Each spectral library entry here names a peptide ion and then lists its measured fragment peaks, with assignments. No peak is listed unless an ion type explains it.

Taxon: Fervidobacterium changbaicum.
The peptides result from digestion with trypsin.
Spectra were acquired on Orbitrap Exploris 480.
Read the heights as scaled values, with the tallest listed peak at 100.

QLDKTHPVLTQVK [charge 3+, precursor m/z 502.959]
129.102=100% (y(1)-H2O)
130.086=37% (y(1)-NH3)
147.113=55% (y(1))
214.155=21% (a(2))
246.182=14% (y(2))
310.213=8% (internal PVL)
353.187=20% (b(6)-H2O²⁺)
392.750=42% (y(7)²⁺)
451.747=11% (b(8)-NH3²⁺)
475.291=15% (y(4))
482.238=9% (internal DKTH)
496.953=26% (precursor-H2O³⁺)
497.286=36% (precursor-NH3³⁺)
508.286=17% (b(9)-NH3²⁺)
567.325=10% (b(10)²⁺)
569.296=9% (b(5)-NH3)
575.858=9% (y(10)²⁺)
588.371=60% (y(5))
687.449=24% (y(6))
705.373=7% (b(6)-H2O)
706.357=26% (b(6)-NH3)
784.493=45% (y(7))
Confidence: secure

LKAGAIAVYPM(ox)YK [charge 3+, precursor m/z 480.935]
129.102=61% (y(1)-H2O)
130.086=14% (y(1)-NH3)
136.075=100% (imm Y)
147.076=21% (y(2)-NH3²⁺)
147.112=27% (y(1))
277.635=8% (y(4)²⁺)
310.175=8% (y(2))
313.186=7% (internal AGAI)
408.159=7% (internal YPM(ox))
441.282=10% (b(5))
457.210=6% (y(3))
490.263=26% (y(4)-CH4SO)
554.263=51% (y(4))
554.364=9% (b(6))
625.399=22% (b(7))
653.330=11% (y(5)-CH4SO)
717.328=17% (y(5))
724.470=9% (b(8))
Confidence: secure

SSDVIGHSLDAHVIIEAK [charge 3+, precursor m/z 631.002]
129.102=83% (y(1)-H2O)
130.086=30% (y(1)-NH3)
147.076=33% (a(2))
147.113=54% (y(1))
175.071=27% (b(2))
195.088=29% (internal GH)
200.140=21% (y(2)-H2O)
201.124=15% (y(2)-NH3)
209.104=14% (internal AH)
218.150=79% (y(2))
272.089=43% (b(3)-H2O)
290.098=100% (b(3))
308.172=18% (internal IGH)
329.183=15% (y(3)-H2O)
347.193=17% (y(3))
361.170=29% (a(4))
389.167=33% (b(4))
405.246=22% (y(7)²⁺)
440.766=14% (y(8)²⁺)
460.275=22% (y(4))
573.366=32% (y(5))
610.290=30% (b(12)²⁺)
610.793=34% (b(12)²⁺ M+1)
659.825=14% (b(13)²⁺)
666.872=16% (y(12)²⁺)
672.426=28% (y(6))
695.376=37% (y(13)²⁺)
695.875=41% (y(13)²⁺ M+1)
751.919=31% (y(14)²⁺)
995.550=20% (y(9))
1011.480=18% (b(10))
1082.508=34% (b(11))
1108.632=14% (y(10))
1195.659=32% (y(11))
Confidence: secure

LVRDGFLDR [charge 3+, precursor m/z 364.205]
120.081=52% (imm F)
175.119=76% (y(1))
185.165=14% (a(2))
202.117=4% (y(3)²⁺)
273.118=10% (y(2)-NH3)
290.145=32% (y(2))
371.203=7% (internal VRD)
403.229=40% (y(3))
428.226=4% (internal VRDG)
431.213=6% (y(7)-NH3²⁺)
439.726=28% (y(7)²⁺)
456.292=81% (a(4))
480.261=4% (y(8)-H2O²⁺)
484.285=4% (b(4))
489.261=100% (y(8)²⁺)
513.314=5% (a(5))
541.307=17% (b(5))
550.300=5% (y(4))
607.321=11% (y(5))
660.381=13% (a(6))
688.378=19% (b(6))
704.331=5% (y(6)-H2O)
722.350=12% (y(6))
Confidence: secure